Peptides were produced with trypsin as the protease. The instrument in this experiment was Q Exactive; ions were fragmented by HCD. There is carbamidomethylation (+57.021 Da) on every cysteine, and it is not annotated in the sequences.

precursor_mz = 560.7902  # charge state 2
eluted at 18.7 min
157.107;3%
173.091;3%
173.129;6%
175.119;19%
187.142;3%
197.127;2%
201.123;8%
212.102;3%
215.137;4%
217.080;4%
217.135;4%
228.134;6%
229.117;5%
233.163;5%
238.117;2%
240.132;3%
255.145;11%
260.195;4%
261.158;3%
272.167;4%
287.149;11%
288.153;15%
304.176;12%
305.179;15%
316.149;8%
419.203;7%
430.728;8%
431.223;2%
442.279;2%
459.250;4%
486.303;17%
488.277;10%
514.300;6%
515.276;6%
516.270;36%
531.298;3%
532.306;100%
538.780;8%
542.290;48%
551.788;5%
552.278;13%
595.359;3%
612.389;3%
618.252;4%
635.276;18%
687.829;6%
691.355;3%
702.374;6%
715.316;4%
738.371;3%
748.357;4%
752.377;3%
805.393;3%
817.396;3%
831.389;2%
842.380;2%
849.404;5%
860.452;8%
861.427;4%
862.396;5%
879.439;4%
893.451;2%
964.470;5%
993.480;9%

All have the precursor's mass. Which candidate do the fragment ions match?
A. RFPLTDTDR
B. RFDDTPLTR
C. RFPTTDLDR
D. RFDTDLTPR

Final answer: D, RFDTDLTPR.

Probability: 99%
Ions assigned:
| m/z | ion |
|---|---|
| 157.107 | y1-H2O+ |
| 175.119 | y1+ |
| 255.145 | y2-NH3+ |
| 272.167 | y2+ |
| 287.149 | b2-NH3+ |
| 304.176 | b2+ |
| 419.203 | b3+ |
| 486.303 | y4+ |
| 551.788 | prec-H2O++ |
| 552.278 | prec-NH3++ |
| 618.252 | b5-NH3+ |
| 635.276 | b5+ |
| 702.374 | y6+ |
| 748.357 | b6+ |
| 817.396 | y7+ |
| 831.389 | b7-H2O+ |
| 849.404 | b7+ |
| 964.470 | y8+ |